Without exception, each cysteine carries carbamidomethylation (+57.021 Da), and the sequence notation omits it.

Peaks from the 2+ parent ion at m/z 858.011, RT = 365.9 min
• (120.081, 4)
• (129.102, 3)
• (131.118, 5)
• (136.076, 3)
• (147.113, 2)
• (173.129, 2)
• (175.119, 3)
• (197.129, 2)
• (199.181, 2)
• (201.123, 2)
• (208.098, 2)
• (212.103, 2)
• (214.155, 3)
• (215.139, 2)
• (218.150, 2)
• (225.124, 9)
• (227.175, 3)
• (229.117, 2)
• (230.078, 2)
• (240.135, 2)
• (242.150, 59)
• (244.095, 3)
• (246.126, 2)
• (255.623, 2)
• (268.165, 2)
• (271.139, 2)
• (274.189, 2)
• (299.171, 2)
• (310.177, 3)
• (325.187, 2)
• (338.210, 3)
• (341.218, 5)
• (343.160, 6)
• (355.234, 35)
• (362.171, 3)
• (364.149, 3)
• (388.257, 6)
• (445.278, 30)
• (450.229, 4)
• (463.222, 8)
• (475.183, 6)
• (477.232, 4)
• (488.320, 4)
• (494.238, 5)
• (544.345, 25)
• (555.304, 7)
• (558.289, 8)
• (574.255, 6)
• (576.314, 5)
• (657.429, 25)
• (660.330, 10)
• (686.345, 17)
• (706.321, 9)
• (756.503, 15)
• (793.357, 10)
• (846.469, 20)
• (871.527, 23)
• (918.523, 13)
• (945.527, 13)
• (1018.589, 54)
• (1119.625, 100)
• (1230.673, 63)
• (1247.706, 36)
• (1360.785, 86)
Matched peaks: 120.08 = F immonium | 129.10 = y1-H2O | 147.11 = y1 | 199.18 = internal IL-CO | 201.12 = y2-NH3 | 214.16 = a2 | 218.15 = y2 | 225.12 = b2-NH3 | 227.18 = internal IL | 242.15 = b2 | 299.17 = internal GGLA | 338.21 = b3-NH3 | 355.23 = b3 | 362.17 = internal FDV | 364.15 = internal TFD | 388.26 = y4 | 445.28 = y5 | 463.22 = internal TFDV | 544.35 = y6 | 657.43 = y7 | 756.50 = y8 | 871.53 = y9 | 1018.59 = y10 | 1230.67 = y12-NH3 | 1247.71 = y12 | 1360.79 = y13
Match: LQILQTFDVLVGGLAK (confidence 0.99)
Elemental formula: C80H135N19O22
Theoretical neutral mass: 1714.0029 Da
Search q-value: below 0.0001
Residues the ladder does not order: L1-Q2, Q5-T6, G13-L14

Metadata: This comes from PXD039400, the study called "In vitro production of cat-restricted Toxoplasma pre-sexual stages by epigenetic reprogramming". The study covers Homo sapiens and Toxoplasma gondii RH. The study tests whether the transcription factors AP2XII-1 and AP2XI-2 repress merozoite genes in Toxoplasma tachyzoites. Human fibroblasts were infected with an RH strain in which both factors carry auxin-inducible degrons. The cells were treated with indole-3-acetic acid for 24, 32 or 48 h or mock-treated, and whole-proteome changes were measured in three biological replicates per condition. The sample: strain: RH AP2XII-1 mAID / AP2XI-2 mAID; material: infected human foreskin fibroblast cells; genotype: AP2XII-1 and AP2XI-2 conditional double knockdown (auxin-inducible degron); treatment: indole-3-acetic acid (AP2 depletion); time: 48 h; medium: DMEM with 10% fetal bovine serum. The enzyme used for digestion was trypsin. Note that the instrument was Q Exactive HF.